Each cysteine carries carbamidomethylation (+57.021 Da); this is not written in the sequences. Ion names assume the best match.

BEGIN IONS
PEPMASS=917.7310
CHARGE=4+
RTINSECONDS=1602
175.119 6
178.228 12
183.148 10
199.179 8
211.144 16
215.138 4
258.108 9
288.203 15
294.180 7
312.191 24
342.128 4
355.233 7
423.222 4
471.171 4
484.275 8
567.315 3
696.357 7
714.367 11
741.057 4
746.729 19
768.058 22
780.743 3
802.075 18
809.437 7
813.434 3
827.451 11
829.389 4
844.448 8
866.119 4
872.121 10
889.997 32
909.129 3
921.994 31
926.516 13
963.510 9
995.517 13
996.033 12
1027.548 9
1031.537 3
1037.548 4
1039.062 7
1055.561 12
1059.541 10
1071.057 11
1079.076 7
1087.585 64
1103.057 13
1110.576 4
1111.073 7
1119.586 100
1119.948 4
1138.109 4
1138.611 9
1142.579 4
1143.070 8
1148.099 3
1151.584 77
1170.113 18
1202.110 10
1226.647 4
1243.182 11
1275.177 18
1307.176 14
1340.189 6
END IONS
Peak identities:
- y1, 175.119
- y2, 288.203
- y15++, 921.994
- y16++, 995.517
- y18++, 1059.541
- y19++, 1103.057
- y20++, 1151.584
- y20+++, 768.058
- y21++, 1202.110
- y23++, 1307.176
- b3, 355.233
- b4, 484.275
- b6, 714.367
- b7, 827.451
- b8, 926.516
- b9, 1055.561
- y15-CH4SO++, 889.997
- y16-CH4SO++, 963.510
- y18-CH4SO++, 1027.548
- y19-CH4SO++, 1071.057
- y20-CH4SO++, 1119.586
- y20-H2O++, 1142.579
- y20-NH3++, 1143.070
- y21-CH4SO++, 1170.113
- y23-CH4SO++, 1275.177
- b5-H2O, 567.315
- b6-H2O, 696.357
- b7-H2O, 809.437
- b9-H2O, 1037.548
- a2, 199.179
- internal-PLT-H2O, 294.180
- internal-PLT, 312.191
Top hit: LLQETELVEPLTPSGAM[Oxidation]PNQAQM[Oxidation]RILKETELR (confidence 90%)
Mods: oxidation on M17 and oxidation on M23; Molecular formula: C157H267N43O53S2; Calculated mass: 3666.8961 Da; Mass error: -0.3 ppm; Explained intensity: 65%; Bond coverage: 14 of 31; Protein: Receptor tyrosine-protein kinase erbB-2 (ERBB2, P04626); Residues: 690-721; Organism: Homo sapiens; Neutral mass: 3666.895 Da; Order taken from the database: L1-Q3, T5-E6, P10-L11, G15-A16, P18-E30

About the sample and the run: The biological material was derived from Homo sapiens. enzyme=trypsin. Instrument: Orbitrap Fusion, HCD.